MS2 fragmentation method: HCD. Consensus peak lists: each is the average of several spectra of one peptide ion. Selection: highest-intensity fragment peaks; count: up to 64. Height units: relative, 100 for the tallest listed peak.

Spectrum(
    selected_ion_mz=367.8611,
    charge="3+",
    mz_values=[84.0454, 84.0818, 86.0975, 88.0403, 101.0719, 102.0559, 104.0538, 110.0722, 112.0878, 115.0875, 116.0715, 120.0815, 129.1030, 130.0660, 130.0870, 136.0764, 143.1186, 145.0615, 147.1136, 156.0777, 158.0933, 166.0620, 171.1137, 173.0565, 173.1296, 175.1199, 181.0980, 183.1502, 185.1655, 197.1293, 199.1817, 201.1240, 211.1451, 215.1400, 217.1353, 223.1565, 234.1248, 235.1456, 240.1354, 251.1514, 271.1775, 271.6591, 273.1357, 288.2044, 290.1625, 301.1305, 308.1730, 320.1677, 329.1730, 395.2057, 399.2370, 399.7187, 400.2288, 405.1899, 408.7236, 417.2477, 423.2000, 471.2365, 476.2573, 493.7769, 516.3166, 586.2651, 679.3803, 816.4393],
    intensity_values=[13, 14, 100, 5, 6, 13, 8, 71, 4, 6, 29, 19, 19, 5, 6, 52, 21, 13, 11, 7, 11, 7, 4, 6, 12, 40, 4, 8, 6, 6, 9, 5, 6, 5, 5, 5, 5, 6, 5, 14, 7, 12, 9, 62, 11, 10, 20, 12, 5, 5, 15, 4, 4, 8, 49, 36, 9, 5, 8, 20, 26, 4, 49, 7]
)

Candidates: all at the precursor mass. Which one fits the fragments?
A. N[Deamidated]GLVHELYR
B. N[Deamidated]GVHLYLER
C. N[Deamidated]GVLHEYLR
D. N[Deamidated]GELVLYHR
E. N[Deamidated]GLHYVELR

N[Deamidated]GLHYVELR, candidate E.

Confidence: secure
Fragment assignments:
- 84.0454: imm E-H2O
- 86.0975: imm L/I
- 88.0403: a1
- 102.0559: imm E
- 110.0722: imm H
- 112.0878: imm R-NH3
- 136.0764: imm Y
- 143.1186: int(GL-CO)
- 145.0615: a2
- 158.0933: y1-NH3
- 171.1137: int(GL)
- 173.0565: b2
- 175.1199: y1
- 223.1565: int(LH-CO)
- 251.1514: int(LH)
- 271.1775: y2-NH3
- 273.1357: int(HY-CO)
- 288.2044: y2
- 301.1305: int(HY)
- 308.1730: int(GLH)
- 395.2057: a4
- 399.2370: y3-H2O
- 399.7187: y6-H2O++
- 405.1899: b4-H2O
- 408.7236: y6++
- 417.2477: y3
- 423.2000: b4
- 471.2365: int(GLHY)
- 493.7769: y8++
- 516.3166: y4
- 586.2651: b5
- 679.3803: y5
- 816.4393: y6